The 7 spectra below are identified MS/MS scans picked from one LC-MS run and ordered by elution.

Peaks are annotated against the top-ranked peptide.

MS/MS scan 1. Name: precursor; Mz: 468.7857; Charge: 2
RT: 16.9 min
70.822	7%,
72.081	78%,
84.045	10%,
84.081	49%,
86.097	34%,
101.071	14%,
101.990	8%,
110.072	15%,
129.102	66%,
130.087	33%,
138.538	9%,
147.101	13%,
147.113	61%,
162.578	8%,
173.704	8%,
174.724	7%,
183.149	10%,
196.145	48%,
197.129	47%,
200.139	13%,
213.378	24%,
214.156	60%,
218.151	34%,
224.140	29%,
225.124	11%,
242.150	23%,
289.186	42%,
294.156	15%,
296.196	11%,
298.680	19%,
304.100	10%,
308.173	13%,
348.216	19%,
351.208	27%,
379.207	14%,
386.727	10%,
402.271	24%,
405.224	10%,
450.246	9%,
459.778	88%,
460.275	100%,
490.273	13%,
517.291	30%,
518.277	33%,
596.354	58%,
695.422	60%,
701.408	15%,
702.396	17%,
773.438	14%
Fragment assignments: 147.113: y1 +K; 218.151: y2 +A; 289.186: y3 +A; 402.271: y4 +I; 596.354: y6 +GH; 298.680: y6(2+); 695.422: y7 +V; 348.216: y7(2+); 242.150: b2 +QL; 129.102: y1-H2O; 130.087: y1-NH3; 200.139: y2-H2O; 224.140: b2-H2O; 225.124: b2-NH3; 517.291: b5-H2O; 518.277: b5-NH3; 701.408: b7-H2O; 702.396: b7-NH3; 351.208: b7-H2O(2+); 773.438: b8-NH3; 386.727: b8-H2O(2+); 101.071: a1; 214.156: a2; 459.778: precursor-H2O(2+); 460.275: precursor-NH3(2+); 294.156: internal VGH; 308.173: internal GHI; 379.207: internal GHIA; 72.081: imm(V); 84.045: imm(Q-NH3); 84.081: imm(K-NH3); 86.097: imm(L/I); 110.072: imm(H)
Candidate sequences:
#1 QLVGHIAAK (very high)

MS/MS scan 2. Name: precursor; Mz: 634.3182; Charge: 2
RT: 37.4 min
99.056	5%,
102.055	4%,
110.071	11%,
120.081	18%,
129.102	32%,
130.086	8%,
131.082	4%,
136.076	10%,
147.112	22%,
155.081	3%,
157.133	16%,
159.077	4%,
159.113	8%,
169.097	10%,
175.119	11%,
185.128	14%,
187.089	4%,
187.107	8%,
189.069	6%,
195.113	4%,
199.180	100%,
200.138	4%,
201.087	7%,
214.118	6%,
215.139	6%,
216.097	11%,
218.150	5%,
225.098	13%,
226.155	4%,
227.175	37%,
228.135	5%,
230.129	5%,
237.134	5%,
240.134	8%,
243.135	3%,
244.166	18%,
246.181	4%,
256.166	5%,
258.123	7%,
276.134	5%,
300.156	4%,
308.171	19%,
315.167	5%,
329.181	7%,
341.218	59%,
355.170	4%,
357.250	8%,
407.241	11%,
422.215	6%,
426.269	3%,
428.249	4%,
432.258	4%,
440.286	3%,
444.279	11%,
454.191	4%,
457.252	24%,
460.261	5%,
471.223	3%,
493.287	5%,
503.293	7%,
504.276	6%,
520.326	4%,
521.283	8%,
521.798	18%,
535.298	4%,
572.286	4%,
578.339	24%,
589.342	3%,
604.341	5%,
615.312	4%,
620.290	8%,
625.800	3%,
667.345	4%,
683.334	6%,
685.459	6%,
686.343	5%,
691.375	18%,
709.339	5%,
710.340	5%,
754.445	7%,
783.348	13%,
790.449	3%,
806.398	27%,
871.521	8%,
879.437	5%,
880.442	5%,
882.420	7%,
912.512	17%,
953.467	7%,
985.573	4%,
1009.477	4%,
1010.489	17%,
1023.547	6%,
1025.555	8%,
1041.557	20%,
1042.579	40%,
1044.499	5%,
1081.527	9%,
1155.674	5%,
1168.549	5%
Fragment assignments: 175.119: y1 +R; 432.258: y4 +SGL; 503.293: y5 +A; 604.341: y6 +T; 691.375: y7 +S; 806.398: y8 +D; 953.467: y9 +F; 1010.489: y10 +G; 1081.527: y11 +A; 1168.549: y12 +S; 187.107: b2 +VS; 315.167: b4 +AG; 169.097: b2-H2O; 240.134: b3-H2O; 159.113: a2; 625.800: precursor-NH3(2+); 120.081: imm(F)
Candidate sequences:
#1 VSAGFDSTASGLR (very high)
Further peaks fit a co-eluting peptide: LLEGTTVNVPPK [z=2] - 147.112: y1; 227.175: b2; 244.166: y2; 341.218: y3; 440.286: y4; 754.445: y7; 912.512: y9; 1041.557: y10

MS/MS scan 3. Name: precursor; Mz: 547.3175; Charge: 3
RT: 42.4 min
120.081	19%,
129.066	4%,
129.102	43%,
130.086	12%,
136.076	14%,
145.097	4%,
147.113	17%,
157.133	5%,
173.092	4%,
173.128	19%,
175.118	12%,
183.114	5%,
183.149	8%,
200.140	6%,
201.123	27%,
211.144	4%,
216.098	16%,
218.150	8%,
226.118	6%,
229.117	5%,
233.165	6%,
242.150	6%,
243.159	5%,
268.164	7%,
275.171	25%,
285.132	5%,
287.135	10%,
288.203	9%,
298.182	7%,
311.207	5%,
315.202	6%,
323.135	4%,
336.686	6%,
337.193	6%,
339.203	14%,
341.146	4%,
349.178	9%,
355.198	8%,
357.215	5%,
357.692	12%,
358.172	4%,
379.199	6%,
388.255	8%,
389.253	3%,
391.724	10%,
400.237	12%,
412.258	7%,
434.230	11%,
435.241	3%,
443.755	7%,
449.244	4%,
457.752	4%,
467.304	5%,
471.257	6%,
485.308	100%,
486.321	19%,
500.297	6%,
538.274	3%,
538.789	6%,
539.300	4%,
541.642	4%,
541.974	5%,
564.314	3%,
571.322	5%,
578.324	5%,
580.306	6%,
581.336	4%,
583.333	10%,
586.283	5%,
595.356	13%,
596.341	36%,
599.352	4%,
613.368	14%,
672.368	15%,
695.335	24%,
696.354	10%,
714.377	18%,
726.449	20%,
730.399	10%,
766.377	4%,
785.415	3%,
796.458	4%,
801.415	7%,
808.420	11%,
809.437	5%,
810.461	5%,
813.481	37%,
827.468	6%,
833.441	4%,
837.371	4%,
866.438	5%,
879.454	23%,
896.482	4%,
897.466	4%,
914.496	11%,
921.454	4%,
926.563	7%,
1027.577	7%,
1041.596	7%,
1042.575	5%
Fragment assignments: 147.113: y1 +K; 218.150: y2 +A; 275.171: y3 +G; 388.255: y4 +L; 485.308: y5 +P; 243.159: y5(2+); 613.368: y6 +Q; 726.449: y7 +L; 813.481: y8 +S; 926.563: y9 +I; 1041.596: y10 +D; 358.172: b3 +KDN; 599.352: b5 +KL; 714.377: b6 +D; 357.692: b6(2+); 827.468: b7 +I; 914.496: b8 +S; 457.752: b8(2+); 1027.577: b9 +L; 578.324: b10(2+) +Q; 129.102: y1-H2O; 130.086: y1-NH3; 200.140: y2-H2O; 201.123: y2-NH3; 596.341: y6-NH3; 796.458: y8-NH3; 226.118: b2-H2O; 341.146: b3-NH3; 581.336: b5-H2O; 349.178: b6-NH3(2+); 896.482: b8-H2O; 897.466: b8-NH3; 541.642: precursor-NH3(3+); 129.066: internal GA; 183.149: internal PL-CO; 211.144: internal PL; 229.117: internal LD; 242.150: internal LQ; 268.164: internal PLG; 339.203: internal LQP; 357.215: internal KLD; 471.257: internal DNKL; 541.974: precursor-NH3(3+) isotope
Candidate sequences:
#1 KDNKLDISLQPLGAK (very high)

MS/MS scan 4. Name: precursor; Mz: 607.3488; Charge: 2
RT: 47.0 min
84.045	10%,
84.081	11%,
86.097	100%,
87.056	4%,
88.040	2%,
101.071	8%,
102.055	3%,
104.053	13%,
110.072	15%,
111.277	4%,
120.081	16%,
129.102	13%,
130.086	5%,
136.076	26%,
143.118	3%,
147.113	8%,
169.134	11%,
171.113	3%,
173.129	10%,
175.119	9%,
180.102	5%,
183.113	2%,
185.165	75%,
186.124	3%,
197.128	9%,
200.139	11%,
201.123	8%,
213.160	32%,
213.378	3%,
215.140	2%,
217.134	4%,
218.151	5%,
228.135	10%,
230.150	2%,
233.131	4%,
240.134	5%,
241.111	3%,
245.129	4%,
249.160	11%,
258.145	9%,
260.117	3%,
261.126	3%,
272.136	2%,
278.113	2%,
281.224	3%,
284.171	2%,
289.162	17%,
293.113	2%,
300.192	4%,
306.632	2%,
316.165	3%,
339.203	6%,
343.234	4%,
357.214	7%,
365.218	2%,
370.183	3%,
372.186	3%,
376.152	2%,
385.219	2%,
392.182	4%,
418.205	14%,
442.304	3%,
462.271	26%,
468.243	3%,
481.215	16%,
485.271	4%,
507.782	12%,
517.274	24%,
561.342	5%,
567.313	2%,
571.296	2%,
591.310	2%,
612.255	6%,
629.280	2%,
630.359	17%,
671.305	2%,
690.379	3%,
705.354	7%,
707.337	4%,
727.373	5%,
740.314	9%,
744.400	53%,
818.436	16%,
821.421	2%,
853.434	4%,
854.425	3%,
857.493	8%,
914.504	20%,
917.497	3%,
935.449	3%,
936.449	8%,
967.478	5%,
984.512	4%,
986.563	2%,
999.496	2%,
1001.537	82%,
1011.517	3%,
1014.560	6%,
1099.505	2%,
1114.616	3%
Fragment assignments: 175.119: y1 +R; 289.162: y2 +N; 418.205: y3 +E; 517.274: y4 +V; 630.359: y5 +L; 744.400: y6 +N; 914.504: y8 +GI; 1001.537: y9 +S; 1114.616: y10 +L; 213.160: b2 +VL; 300.192: b3 +S; 357.214: b4 +G; 272.136: y2-NH3; 727.373: y6-NH3; 984.512: y9-NH3; 339.203: b4-H2O; 567.313: b6-NH3; 185.165: a2; 143.118: internal GI-CO; 171.113: internal GI; 173.129: internal LS-CO; 183.113: internal LS-H2O; 200.139: internal IN-CO; 201.123: internal LS; 228.135: internal IN; 240.134: internal LSG-H2O; 258.145: internal LSG; 372.186: internal SGIN; 84.045: imm(E-H2O); 86.097: imm(L/I); 87.056: imm(N); 102.055: imm(E)
Candidate sequences:
#1 VLSGINLVENR (very high)

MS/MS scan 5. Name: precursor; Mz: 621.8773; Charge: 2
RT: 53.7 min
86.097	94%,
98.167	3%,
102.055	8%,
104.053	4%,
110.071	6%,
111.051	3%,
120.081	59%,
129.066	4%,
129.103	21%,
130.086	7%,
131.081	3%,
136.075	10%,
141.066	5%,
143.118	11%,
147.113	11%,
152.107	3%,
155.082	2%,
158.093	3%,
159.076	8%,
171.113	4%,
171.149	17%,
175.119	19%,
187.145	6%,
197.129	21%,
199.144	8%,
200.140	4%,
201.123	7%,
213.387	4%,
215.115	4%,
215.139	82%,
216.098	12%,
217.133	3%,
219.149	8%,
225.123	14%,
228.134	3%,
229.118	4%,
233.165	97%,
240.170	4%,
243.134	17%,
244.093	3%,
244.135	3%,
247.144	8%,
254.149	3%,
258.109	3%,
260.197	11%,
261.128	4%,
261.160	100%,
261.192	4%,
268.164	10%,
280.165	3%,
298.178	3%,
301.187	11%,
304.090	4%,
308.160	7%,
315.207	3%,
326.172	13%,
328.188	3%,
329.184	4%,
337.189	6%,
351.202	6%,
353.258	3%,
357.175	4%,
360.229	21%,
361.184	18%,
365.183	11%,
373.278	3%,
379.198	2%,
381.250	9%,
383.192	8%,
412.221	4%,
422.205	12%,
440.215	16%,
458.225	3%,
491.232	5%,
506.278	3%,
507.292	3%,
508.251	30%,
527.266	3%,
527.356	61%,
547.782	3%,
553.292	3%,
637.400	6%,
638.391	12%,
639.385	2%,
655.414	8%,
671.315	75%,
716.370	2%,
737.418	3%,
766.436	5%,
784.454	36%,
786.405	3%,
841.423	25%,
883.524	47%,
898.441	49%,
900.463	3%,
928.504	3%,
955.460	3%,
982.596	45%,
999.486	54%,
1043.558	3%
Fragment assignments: 147.113: y1 +K; 260.197: y2 +I; 373.278: y3 +I; 527.356: y5 +PG; 655.414: y6 +Q; 784.454: y7 +E; 883.524: y8 +V; 982.596: y9 +V; 261.160: b2 +LF; 360.229: b3 +V; 129.103: y1-H2O; 130.086: y1-NH3; 638.391: y6-NH3; 233.165: a2; 143.118: internal GI-CO; 155.082: internal PG; 171.113: internal GI; 171.149: internal VV-CO; 199.144: internal VV; 201.123: internal VE-CO; 219.149: internal FV-CO; 229.118: internal VE; 247.144: internal FV; 258.109: internal EQ; 268.164: internal PGI; 328.188: internal VVE; 357.175: internal VEQ; 381.250: internal PGII; 86.097: imm(L/I); 102.055: imm(E); 120.081: imm(F)
Candidate sequences:
#1 LFVVEQPGIIK (very high)
Further peaks fit a co-eluting peptide: ELTGGIYFGER [z=2] - 175.119: y1; 243.134: b2; 361.184: y3; 458.225: b5; 508.251: y4; 671.315: y5; 841.423: y7; 898.441: y8; 999.486: y9

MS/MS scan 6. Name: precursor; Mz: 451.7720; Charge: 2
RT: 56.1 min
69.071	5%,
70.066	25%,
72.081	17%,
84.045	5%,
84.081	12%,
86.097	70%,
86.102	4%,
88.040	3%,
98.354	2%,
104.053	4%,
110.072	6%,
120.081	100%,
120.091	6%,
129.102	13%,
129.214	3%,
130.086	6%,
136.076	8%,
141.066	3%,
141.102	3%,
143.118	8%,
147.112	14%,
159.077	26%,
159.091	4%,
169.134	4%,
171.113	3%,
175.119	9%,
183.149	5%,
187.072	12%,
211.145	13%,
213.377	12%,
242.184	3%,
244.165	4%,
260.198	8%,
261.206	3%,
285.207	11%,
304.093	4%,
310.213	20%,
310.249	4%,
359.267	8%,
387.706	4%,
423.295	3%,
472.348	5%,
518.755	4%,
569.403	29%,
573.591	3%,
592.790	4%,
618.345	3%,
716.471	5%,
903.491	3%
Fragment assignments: 147.112: y1 +K; 260.198: y2 +I; 359.267: y3 +V; 472.348: y4 +I; 569.403: y5 +P; 285.207: y5(2+); 716.471: y6 +F; 187.072: b2 +DA; 129.102: y1-H2O; 130.086: y1-NH3; 88.040: a1; 159.077: a2; 183.149: internal PI-CO; 211.145: internal PI; 310.213: internal PIV; 423.295: internal PIVI; 70.066: imm(P); 72.081: imm(V); 84.081: imm(K-NH3); 86.097: imm(L/I); 120.081: imm(F)
Candidate sequences:
#1 DAFPIVIK (very high)

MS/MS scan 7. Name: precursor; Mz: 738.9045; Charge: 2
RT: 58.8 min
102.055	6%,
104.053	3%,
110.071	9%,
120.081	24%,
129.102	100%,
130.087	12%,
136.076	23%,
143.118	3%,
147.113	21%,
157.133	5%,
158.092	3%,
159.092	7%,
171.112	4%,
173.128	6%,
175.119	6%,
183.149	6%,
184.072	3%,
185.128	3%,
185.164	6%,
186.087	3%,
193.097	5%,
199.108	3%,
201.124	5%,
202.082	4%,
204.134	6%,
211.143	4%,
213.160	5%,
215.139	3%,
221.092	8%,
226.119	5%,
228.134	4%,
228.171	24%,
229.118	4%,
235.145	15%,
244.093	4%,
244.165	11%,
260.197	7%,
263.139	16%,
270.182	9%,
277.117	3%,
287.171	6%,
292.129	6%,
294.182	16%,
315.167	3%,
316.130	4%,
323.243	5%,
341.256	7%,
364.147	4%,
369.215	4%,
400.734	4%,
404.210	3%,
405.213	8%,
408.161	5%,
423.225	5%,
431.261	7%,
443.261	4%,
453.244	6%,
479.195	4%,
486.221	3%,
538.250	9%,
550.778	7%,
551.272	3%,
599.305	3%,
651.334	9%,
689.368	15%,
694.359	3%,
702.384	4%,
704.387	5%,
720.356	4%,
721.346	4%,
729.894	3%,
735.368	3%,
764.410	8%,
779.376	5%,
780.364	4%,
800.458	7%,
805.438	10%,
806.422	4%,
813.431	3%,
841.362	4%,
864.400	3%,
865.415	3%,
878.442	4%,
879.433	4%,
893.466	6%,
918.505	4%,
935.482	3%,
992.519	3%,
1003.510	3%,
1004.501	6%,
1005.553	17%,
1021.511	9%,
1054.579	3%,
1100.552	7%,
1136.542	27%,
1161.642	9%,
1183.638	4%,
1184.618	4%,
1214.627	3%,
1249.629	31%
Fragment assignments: 147.113: y1 +K; 294.182: y2 +F; 423.225: y3 +E; 538.250: y4 +D; 651.334: y5 +L; 764.410: y6 +L; 893.466: y7 +E; 1021.511: y8 +Q; 1136.542: y9 +D; 1249.629: y10 +I; 689.368: y11(2+) +K; 228.171: b2 +VK; 341.256: b3 +I; 1054.579: b9; 1183.638: b10 +E; 129.102: y1-H2O; 130.087: y1-NH3; 405.213: y3-H2O; 1003.510: y8-H2O; 1004.501: y8-NH3; 211.143: b2-NH3; 323.243: b3-H2O; 729.894: precursor-H2O(2+); 486.221: internal IDQE; 102.055: imm(E); 120.081: imm(F)
Candidate sequences:
#1 VKIDQELLDEFK (very high)

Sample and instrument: Species of origin: Maribacter sp. MAR_2009_72. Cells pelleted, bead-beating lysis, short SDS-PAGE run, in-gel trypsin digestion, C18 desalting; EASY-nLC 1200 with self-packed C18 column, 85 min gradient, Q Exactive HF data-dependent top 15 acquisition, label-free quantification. Conditions of this sample: strain: MAR_2009_72 (DSM 29384); material: cells; medium: HaHa_100V with 0.3 g/L casamino acids; treatment: galactose; dose: 2 g/L; time: harvest at OD600 0.25. Proteins were proteolysed with trypsin. The instrument in this experiment was Q Exactive HF; ions were fragmented by HCD.